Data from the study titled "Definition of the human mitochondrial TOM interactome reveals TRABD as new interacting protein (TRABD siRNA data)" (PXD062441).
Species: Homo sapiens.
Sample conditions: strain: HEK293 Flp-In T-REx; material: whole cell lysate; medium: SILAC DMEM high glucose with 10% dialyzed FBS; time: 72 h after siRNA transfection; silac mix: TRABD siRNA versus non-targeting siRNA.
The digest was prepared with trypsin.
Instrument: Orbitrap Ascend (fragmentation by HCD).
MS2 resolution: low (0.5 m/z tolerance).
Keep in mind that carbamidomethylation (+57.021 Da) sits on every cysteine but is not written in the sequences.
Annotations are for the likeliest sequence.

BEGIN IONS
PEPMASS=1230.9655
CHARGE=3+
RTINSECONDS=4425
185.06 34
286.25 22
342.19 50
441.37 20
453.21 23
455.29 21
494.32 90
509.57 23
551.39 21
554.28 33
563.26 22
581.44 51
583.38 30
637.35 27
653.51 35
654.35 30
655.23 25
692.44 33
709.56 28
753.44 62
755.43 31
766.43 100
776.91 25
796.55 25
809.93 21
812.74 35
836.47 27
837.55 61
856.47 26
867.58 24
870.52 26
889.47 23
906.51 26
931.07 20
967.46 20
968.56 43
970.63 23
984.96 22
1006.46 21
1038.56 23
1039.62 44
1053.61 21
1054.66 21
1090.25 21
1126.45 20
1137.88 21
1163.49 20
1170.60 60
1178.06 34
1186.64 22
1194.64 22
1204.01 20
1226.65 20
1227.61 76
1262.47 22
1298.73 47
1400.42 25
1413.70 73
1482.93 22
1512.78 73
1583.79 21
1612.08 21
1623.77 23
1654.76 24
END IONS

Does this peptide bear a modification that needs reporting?
Yes, it bears a heavy SILAC label on R39.

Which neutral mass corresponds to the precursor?
It is 3689.875 Da, since (m/z − 1.00728) × 3 gives that value.

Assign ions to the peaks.
766.43: y7+, 494.32: y4+, 1227.61: y12+, 1413.70: y14+, 1512.78: y15+, 753.44: b8+, 837.55: y8+, 1170.60: y11+, 581.44: y5+, 342.19: b4+, 1298.73: y13+, 1039.62: y10+, 968.56: y9+, 185.06: y1+, 692.44: y6-NH3+, 583.38: b6+, 709.56: y6+, 637.35: b7-NH3+, 776.91: b16++, 867.58: b9+, 1654.76: y17+, 1623.77: b17+, 1482.93: b33-H2O++, 1053.61: b11+, 1583.79: y16+, 1090.25: b24++, 455.29: b5+, 1126.45: y24++, 931.07: b20-H2O++

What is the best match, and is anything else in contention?
  AQAALQAVNSVQSGNLALAASAAAVDAGMAMAGQSPVLR(+10.01), probability 99%